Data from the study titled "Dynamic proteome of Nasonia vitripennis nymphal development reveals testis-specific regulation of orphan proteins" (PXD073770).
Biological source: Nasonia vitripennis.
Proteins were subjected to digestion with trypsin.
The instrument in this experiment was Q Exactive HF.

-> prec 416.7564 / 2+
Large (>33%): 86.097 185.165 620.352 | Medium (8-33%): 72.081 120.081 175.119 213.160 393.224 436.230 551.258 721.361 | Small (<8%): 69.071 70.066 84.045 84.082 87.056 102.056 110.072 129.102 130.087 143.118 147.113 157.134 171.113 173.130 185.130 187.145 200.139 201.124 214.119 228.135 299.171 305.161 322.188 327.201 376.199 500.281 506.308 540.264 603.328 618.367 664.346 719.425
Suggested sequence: LVNIAFR, probability 99%
Modifications: none
Molecular formula: C39H65N11O9
Calculated mass: 831.4967 Da
Precursor mass error: +1.9 ppm
From protein: Uncharacterized protein (100118179, A0A7M7G8H8)
Taxon: Nasonia vitripennis
Peak assignments: V immonium (72.081), L/I immonium (86.097), N immonium (87.056), F immonium (120.081), IA-28 internal (157.134), y1 (175.119), IA internal (185.130), a2 (185.165), NI-28 internal (200.139), b2 (213.160), VN internal (214.119), NI internal (228.135), NIA internal (299.171), y2-17 (305.161), y2 (322.188), b3 (327.201), y3-17 (376.199), y3 (393.224), y4 (506.308), y5-17 (603.328), y5 (620.352), y6 (719.425)